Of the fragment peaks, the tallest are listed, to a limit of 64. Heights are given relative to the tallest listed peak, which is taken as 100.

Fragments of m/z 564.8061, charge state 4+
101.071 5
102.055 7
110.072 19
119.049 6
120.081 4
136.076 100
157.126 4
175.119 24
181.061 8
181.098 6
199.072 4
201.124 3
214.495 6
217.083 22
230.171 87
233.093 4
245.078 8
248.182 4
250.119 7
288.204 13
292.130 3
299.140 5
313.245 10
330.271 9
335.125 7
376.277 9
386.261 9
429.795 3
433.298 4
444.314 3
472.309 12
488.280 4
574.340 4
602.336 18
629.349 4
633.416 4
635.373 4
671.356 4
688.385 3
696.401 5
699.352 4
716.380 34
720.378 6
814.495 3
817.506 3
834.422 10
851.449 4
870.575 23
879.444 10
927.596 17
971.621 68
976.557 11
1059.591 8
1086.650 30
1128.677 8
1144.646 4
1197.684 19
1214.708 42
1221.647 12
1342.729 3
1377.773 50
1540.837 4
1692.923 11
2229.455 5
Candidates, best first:
1. DEK[TMT6plex]NYYQDTPK[TMT6plex]QIR: very strong
Theoretical neutral mass: 2255.1952 Da; Error: +0.0 ppm; Share of listed intensity explained: 70%; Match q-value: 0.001
Explained peaks: Imm-Y 136.076, whole tag 230.171, y6 971.621, y9 1377.773, y8 1214.708, b4 716.380, y7 1086.650, y1 175.119, y5 870.575, a2 217.083, y8-NH3 1197.684, b3 602.336, y2 288.204, K[TMT6plex]N internal 472.309, b5 879.444, b2 245.078, Imm-E 102.055, Imm-Q 101.071, a5 851.449, b4-NH3 699.352, y10 1540.837, a3 574.340, K[TMT6plex]NY internal 635.373, a4 688.385, K[TMT6plex]N-CO internal 444.314, YQ internal 292.130

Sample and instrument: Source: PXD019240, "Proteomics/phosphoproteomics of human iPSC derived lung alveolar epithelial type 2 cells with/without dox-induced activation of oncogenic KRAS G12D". The material is from Homo sapiens. Recorded for this sample: strain: iPSC line with NKX2-1 GFP and SFTPC tdTomato reporters; material: iPSC-derived alveolar epithelial type 2 cells; genotype: doxycycline-inducible KRAS G12D in AAVS1; extract: whole proteome; tmt mix: doxycycline vs vehicle. Protein digestion was performed with trypsin. What were the spectra measured on? Q Exactive HF-X. Fragments with a clear isotope pattern were recalculated as singly charged ions.